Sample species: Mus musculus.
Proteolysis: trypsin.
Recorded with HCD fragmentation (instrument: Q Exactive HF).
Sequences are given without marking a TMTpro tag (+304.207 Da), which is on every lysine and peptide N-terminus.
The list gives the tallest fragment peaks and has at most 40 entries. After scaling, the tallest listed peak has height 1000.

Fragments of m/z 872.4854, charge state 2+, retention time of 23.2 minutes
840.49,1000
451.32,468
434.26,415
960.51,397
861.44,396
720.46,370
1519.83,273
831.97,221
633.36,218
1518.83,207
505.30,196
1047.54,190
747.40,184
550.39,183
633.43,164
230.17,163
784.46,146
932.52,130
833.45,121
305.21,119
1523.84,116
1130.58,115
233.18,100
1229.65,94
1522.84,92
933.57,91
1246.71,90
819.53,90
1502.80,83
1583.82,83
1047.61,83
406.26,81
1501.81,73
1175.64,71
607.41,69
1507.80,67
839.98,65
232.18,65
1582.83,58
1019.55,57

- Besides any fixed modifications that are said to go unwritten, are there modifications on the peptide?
  Yes. Present: oxidation on M8.

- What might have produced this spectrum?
  EAQNNVSM(+15.99)VK
P(correct): 99%
Alternative assignments: none found

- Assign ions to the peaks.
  [(451.32, "y1"), (550.39, "y2"), (784.46, "y4"), (434.26, "b1"), (505.30, "b2"), (633.36, "b3"), (747.40, "b4"), (861.44, "b5"), (960.51, "b6"), (1047.54, "b7"), (633.43, "y3-CH4SO"), (720.46, "y4-CH4SO"), (819.53, "y5-CH4SO"), (933.57, "y6-CH4SO"), (1047.61, "y7-CH4SO"), (1246.71, "y9-CH4SO"), (1130.58, "b8-CH4SO"), (1229.65, "b9-CH4SO"), (406.26, "a1"), (833.45, "a5"), (932.52, "a6"), (1019.55, "a7"), (840.49, "prec-CH4SO++"), (305.21, "whole tag")]